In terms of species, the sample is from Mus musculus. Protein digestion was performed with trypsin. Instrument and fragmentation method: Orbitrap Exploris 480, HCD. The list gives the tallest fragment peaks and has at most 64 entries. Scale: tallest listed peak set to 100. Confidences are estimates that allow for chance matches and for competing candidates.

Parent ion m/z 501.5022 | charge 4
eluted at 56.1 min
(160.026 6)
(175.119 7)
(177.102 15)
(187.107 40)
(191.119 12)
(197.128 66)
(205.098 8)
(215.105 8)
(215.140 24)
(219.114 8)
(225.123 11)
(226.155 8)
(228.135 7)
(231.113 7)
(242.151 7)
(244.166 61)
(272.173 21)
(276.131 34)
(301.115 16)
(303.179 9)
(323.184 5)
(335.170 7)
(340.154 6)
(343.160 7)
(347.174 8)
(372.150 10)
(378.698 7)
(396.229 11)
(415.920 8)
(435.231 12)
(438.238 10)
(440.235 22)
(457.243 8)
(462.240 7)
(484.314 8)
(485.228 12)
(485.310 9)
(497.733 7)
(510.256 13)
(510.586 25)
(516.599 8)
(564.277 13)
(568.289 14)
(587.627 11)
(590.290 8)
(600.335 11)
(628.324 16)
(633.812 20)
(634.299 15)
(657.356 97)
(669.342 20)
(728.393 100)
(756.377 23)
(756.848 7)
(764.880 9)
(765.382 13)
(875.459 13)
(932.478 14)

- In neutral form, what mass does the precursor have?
  Taking the proton mass 1.00728 off the m/z and then multiplying by 4 gives 2001.980 Da.

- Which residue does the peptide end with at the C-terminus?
  It is arginine (R).

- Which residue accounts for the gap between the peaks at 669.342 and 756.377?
  They sit 87.035 apart, and that matches serine (S) (residue mass 87.032).

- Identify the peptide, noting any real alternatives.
  EIDVQYKEELSTQHQR (firm)

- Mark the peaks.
  175.119 = y(1), 215.140 = a(2), 225.123 = b(2)-H2O, 303.179 = y(2), 335.170 = y(5)++, 340.154 = b(3)-H2O, 343.160 = DVQ internal, 378.698 = y(6)++, 435.231 = y(7)++, 440.235 = y(3), 564.277 = y(9)++, 568.289 = y(4), 587.627 = y(14)+++, 628.324 = y(10)++, 669.342 = y(5), 756.377 = y(6), 764.880 = y(12)-H2O++, 765.382 = y(12)-NH3++

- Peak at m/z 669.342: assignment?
  That peak, m/z 669.342, is y(5): the last 5 residues (TQHQR), charge 1+.

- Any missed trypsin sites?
  Uncut after K7; total 1.

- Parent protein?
  E3 ubiquitin-protein ligase RNF213 (Rnf213, E9Q555), residues 5043 to 5058 (not unique: other genes encoding it, 1).